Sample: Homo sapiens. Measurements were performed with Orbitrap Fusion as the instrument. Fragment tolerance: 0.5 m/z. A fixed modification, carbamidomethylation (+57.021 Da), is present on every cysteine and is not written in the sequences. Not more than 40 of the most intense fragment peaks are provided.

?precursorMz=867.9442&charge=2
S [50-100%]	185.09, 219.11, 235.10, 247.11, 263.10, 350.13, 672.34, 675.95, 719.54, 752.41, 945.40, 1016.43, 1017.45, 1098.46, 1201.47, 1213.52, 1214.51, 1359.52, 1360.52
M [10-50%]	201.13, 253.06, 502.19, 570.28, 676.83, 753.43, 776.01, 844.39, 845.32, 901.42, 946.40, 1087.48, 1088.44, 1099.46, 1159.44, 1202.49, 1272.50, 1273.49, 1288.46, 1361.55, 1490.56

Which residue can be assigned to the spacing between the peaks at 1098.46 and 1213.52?
Peak-to-peak difference 115.06; matches aspartate (D), residue mass 115.03.

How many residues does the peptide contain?
16 amino acid residues.

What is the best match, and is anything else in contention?
ALLSHDSGSDHLAFVR(+10.01) [secure]

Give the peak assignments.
{"185.09": "y1+ or b2+", "502.19": "y4+", "675.95": "y12++", "719.54": "y13++", "752.41": "y6+", "753.43": "y6+ iso1", "776.01": "y14++ or b15++", "1098.46": "y10+", "1099.46": "y10+ iso1", "1213.52": "y11+", "1214.51": "y11+ iso1"}

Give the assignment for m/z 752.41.
m/z 752.41 is assigned as y6+, that is, the last 6 residues (HLAFVR), charge 1+.